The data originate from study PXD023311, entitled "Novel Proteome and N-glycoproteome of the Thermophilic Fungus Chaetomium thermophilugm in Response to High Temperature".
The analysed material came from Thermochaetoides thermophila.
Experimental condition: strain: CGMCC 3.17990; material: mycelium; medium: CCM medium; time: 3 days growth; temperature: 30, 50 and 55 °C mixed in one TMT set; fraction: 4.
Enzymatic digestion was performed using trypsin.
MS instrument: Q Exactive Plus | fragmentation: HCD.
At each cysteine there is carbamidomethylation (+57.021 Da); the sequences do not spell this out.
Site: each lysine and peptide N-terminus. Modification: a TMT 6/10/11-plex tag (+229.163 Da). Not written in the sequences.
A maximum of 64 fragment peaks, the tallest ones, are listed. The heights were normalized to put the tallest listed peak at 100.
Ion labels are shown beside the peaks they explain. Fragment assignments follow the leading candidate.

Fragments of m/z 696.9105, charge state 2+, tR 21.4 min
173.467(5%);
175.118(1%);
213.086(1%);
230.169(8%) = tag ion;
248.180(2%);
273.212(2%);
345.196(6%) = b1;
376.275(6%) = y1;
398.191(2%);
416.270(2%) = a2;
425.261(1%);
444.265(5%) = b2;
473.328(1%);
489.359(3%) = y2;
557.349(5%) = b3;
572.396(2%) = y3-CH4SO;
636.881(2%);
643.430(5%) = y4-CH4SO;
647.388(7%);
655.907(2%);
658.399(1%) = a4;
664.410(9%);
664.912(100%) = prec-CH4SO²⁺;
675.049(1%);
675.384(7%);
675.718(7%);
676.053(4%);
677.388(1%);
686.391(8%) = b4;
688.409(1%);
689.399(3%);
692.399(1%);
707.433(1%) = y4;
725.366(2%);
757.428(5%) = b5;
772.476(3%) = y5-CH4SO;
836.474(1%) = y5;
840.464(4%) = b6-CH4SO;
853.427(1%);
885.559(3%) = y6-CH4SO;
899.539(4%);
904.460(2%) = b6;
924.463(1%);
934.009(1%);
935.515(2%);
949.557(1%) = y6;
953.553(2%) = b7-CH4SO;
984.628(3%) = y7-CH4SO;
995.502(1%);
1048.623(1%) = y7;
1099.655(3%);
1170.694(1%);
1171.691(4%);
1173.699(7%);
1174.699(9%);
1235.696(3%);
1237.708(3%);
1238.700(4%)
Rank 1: DVLEAM(+15.99)IK, 99%
Monoisotopic mass: 1391.8100 Da; Error: -2.5 ppm; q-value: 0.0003; Source protein: 2-methylcitrate dehydratase-like protein (CTHT_0013170, G0S1D1); Location: 216-223; Protein's organism: Chaetomium thermophilum; Neutral mass: 1391.806 Da